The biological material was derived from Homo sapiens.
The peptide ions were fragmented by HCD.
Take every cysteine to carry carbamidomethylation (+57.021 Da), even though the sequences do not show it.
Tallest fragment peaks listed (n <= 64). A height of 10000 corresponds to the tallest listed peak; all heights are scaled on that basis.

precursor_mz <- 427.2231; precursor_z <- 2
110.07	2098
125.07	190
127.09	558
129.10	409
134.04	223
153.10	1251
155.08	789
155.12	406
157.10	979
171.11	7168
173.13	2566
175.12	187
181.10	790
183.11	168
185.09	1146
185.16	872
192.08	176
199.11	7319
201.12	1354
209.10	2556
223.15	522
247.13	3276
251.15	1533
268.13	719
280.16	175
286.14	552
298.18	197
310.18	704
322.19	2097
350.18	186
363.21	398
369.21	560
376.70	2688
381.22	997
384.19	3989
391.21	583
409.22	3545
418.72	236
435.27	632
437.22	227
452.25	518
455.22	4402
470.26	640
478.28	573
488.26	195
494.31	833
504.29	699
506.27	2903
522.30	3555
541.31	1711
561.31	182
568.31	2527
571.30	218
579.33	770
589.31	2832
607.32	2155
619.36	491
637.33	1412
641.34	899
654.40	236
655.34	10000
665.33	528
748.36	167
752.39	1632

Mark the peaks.
134.04 → y1
247.13 → y2
384.19 → y3
455.22 → y4
568.31 → y5
655.34 → y6
752.39 → y7
376.70 → y7²⁺
199.11 → b2
286.14 → b3
470.26 → b5
607.32 → b6
437.22 → y4-H2O
637.33 → y6-H2O
181.10 → b2-H2O
268.13 → b3-H2O
452.25 → b5-H2O
589.31 → b6-H2O
171.11 → a2
579.33 → a6
157.10 → internal PS-CO
173.13 → internal SL-CO
183.11 → internal SL-H2O
185.09 → internal PS
201.12 → internal SL
209.10 → internal AH
223.15 → internal HL-CO
251.15 → internal HL
280.16 → internal PSL-H2O
298.18 → internal PSL
322.19 → internal LAH
369.21 → internal PSLA
409.22 → internal SLAH
435.27 → internal LAHL
506.27 → internal PSLAH
619.36 → internal PSLAHL
110.07 → imm H

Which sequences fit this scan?
TPSLAHLD - confident

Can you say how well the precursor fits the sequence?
-2.9 ppm, based on a calculated m/z of 427.2243.

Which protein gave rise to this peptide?
IQ domain-containing protein N (IQCN, Q9H0B3), residues 703 to 710.

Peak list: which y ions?
y1, y2, y3, y4, y5, y6 and y7.